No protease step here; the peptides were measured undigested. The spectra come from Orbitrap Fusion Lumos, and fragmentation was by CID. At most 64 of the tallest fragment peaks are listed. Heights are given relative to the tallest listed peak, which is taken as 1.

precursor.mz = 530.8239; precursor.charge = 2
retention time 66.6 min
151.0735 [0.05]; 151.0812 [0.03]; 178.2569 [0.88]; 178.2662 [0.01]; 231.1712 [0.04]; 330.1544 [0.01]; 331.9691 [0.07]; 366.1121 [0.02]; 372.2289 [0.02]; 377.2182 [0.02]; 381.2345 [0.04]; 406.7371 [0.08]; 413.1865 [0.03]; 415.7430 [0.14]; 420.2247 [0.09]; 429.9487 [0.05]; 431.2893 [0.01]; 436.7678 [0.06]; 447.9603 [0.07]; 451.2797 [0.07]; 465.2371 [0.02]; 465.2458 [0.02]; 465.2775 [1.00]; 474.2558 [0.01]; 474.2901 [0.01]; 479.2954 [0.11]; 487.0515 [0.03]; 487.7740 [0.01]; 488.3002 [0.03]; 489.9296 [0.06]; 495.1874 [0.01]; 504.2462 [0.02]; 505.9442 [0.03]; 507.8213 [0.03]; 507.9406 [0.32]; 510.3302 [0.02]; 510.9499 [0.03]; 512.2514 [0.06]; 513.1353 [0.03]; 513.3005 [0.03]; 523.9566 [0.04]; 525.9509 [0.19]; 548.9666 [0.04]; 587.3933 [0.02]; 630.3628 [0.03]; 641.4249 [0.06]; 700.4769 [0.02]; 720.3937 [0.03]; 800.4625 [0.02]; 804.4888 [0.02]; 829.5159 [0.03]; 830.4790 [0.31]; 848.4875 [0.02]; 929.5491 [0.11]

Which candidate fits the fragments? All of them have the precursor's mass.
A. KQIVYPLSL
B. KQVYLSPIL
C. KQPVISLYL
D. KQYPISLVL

D, peptide KQYPISLVL. Ion types: b and y; matched: 3 for A, 3 for B, 3 for C and 10 for D.

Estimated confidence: 99%
Ion assignments: 231.1712 is y2+; 406.7371 is b7-H2O++; 415.7430 is b7++; 420.2247 is b3+; 431.2893 is y4+; 465.2775 is b8++; 510.3302 is internal PISLV; 630.3628 is b5+; 641.4249 is y6+; 804.4888 is y7+; 830.4790 is b7+; 929.5491 is b8+
Another precursor seems to contribute: VLKVFLENV (2+, m/z 530.82): 474.2558 is y4+; 587.3933 is b5+; 700.4769 is b6+; 720.3937 is y6+; 829.5159 is b7+; 848.4875 is y7+